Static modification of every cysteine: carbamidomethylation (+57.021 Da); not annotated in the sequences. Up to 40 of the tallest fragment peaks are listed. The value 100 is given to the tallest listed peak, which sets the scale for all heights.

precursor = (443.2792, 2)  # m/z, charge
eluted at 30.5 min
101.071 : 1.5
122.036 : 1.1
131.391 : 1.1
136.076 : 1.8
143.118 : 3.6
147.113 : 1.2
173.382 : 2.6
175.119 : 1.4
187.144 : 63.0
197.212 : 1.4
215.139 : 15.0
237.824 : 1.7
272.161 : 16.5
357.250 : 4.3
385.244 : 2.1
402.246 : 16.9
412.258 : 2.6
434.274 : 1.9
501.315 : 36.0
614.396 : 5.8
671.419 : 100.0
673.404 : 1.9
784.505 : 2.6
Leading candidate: TLGIVGLGR
Conf.: near certain, 99%
Alternatives: none in contention
PTMs: none | Molecular formula: C39H72N12O11 | Calculated mass: 884.5444 Da | Cleavages seen: 6 of 8 | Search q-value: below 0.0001 | Species: Ferrimicrobium acidiphilum | Residues whose order the peaks leave open: G6-G8
Fragment matches:
  175.12 y1
  187.14 a2
  215.14 b2
  272.16 b3
  357.25 a4
  385.24 b4
  402.25 y4
  434.27 precursor-H2O^2
  501.32 y5
  614.40 y6
  671.42 y7
  784.51 y8

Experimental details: The sample originates from Ferrimicrobium acidiphilum DSM 19497. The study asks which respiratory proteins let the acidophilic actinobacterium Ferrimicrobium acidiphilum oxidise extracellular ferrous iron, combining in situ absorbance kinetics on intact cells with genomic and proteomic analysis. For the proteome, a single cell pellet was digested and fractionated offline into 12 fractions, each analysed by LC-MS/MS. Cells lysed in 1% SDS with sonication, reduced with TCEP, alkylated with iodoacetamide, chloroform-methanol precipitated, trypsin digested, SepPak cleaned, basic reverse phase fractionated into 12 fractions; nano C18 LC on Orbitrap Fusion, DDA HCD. The peptides come from proteins digested with trypsin. Recorded with HCD fragmentation (instrument: Orbitrap Fusion).